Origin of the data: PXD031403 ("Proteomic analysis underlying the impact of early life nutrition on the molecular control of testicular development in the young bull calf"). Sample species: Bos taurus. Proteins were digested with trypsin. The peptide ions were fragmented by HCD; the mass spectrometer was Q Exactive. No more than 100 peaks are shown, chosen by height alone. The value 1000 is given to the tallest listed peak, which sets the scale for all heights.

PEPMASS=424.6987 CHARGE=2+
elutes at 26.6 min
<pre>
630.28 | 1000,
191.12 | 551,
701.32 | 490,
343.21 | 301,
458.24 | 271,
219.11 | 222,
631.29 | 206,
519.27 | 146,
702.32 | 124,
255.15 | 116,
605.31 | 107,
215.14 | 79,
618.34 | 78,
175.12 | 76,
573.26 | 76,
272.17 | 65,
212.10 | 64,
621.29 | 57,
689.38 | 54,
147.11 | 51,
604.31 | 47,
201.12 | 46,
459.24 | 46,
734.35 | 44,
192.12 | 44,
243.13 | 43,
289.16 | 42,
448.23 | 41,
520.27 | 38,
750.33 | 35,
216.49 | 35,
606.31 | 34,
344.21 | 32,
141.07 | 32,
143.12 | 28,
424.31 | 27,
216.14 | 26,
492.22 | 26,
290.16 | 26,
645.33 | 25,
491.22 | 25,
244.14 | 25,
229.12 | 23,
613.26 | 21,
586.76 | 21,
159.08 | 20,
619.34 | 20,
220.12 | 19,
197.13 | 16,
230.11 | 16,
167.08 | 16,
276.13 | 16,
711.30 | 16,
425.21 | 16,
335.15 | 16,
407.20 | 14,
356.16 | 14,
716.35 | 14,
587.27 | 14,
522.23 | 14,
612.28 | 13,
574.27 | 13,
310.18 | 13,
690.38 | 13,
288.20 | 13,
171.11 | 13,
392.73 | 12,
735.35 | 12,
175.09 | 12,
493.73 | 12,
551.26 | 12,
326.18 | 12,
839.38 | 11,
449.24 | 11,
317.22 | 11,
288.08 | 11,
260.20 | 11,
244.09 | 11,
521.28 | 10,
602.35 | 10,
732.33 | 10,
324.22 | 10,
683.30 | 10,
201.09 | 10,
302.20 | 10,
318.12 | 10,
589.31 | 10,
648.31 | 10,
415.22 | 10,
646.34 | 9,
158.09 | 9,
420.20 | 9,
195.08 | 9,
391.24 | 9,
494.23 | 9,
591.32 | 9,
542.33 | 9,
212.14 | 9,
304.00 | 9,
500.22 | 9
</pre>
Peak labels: 175.12 is y1, 272.17 is y2, 343.21 is y3, 458.24 is y4, 587.27 is y5, 734.35 is y6, 158.09 is y1-NH3, 255.15 is y2-NH3, 326.18 is y3-NH3, 344.21 is y3 M+1, 459.24 is y4 M+1, 735.35 is y6 M+1
Candidates:
#1 GGFEDAPR (prob. 99%)
Modified residues: none
Elemental formula: C36H53N11O13
Monoisotopic mass: 847.3824 Da
Bonds covered: 6 of 7
Taxon: Bos taurus
Neutral mass: 847.383 Da